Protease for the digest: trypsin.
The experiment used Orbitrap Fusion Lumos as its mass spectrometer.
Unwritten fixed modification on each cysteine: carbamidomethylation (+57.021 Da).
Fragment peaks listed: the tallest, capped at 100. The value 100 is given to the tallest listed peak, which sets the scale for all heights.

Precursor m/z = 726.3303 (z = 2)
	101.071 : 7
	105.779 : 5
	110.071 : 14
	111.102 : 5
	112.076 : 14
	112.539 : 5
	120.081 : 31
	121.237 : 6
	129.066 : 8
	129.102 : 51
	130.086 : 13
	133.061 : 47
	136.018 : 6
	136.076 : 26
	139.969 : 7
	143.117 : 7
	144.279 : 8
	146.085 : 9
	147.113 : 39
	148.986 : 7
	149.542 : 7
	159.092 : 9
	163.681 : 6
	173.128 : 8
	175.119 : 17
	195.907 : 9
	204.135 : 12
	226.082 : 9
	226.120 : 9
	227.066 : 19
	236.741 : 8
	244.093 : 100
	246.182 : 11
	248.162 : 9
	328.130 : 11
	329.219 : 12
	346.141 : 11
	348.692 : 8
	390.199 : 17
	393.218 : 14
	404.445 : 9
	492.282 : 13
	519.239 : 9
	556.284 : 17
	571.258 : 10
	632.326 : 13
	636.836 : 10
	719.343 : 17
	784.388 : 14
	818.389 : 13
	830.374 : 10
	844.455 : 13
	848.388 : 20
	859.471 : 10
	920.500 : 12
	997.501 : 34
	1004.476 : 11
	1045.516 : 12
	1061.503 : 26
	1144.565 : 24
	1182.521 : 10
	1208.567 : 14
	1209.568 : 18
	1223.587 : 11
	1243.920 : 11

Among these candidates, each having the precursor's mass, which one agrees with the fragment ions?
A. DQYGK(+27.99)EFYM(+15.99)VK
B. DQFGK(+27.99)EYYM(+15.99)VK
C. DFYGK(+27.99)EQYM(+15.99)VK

Final answer: B, DQFGK(+27.99)EYYM(+15.99)VK. For the b and y ions, the match counts are 7 for A, 10 for B and 4 for C.

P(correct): 90%
Fragment ions:
- immonium Q, 101.071
- immonium F, 120.081
- y(1)-H2O, 129.102
- y(1)-NH3, 130.086
- immonium Y, 136.076
- y(1), 147.113
- b(2)-H2O, 226.082
- b(2)-NH3, 227.066
- b(2), 244.093
- y(2), 246.182
- y(3)-CH4SO, 329.219
- y(3), 393.218
- y(4)-CH4SO, 492.282
- y(4), 556.284
- y(5), 719.343
- y(6)-CH4SO, 784.388
- y(6)-H2O, 830.374
- y(6), 848.388
- y(8)-CH4SO, 997.501
- y(7), 1004.476
- y(8), 1061.503
- y(9)-CH4SO, 1144.565
- y(9), 1208.567
- y(9) iso1, 1209.568